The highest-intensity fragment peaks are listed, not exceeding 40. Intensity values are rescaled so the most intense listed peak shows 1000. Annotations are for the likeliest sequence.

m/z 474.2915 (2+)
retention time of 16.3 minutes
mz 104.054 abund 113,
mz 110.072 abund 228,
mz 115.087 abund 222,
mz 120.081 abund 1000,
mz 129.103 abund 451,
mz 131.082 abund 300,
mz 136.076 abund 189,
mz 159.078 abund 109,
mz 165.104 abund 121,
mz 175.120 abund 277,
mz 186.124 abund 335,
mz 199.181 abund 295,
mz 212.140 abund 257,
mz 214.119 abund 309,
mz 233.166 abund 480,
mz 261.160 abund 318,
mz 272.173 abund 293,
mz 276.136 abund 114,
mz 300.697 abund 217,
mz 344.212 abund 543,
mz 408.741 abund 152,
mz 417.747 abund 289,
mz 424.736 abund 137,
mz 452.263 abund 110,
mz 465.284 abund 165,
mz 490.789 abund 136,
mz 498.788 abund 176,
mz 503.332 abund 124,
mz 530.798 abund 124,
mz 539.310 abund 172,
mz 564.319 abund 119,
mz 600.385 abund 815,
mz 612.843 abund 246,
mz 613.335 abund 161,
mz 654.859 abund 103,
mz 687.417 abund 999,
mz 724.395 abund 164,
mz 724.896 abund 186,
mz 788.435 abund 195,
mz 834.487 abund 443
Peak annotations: 120.08 (imm F), 175.12 (y1+), 233.17 (a2+), 261.16 (b2+), 300.70 (y5++), 344.21 (y6++), 408.74 (y7-H2O++), 417.75 (y7++), 465.28 (p-H2O++), 503.33 (y4+), 600.39 (y5+), 687.42 (y6+), 834.49 (y7+)
Possible identities: {"IFSPKLSR": "secure"}
Molecular formula: C44H74N12O11
Mass error: +8.9 ppm
Backbone bonds with an ion: 5 of 7
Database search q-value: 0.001
Protein: Electron transfer flavoprotein small subunit (GFC01_11555, A0A6N7IS37)
Order not shown by the fragments: K5-S7

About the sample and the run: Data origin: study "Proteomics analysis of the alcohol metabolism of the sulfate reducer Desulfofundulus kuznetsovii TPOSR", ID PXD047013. The sample derives from Desulfofundulus sp. TPOSR. Recorded for this sample: strain: TPOSR (DSM 110707); genome: GCF_011393055.1; material: cells; treatment: lactate (20 mM) as electron donor; time: mid-exponential phase. Digestion of the proteins employed trypsin. Mass spectrometer Orbitrap Exploris 480, fragmentation HCD.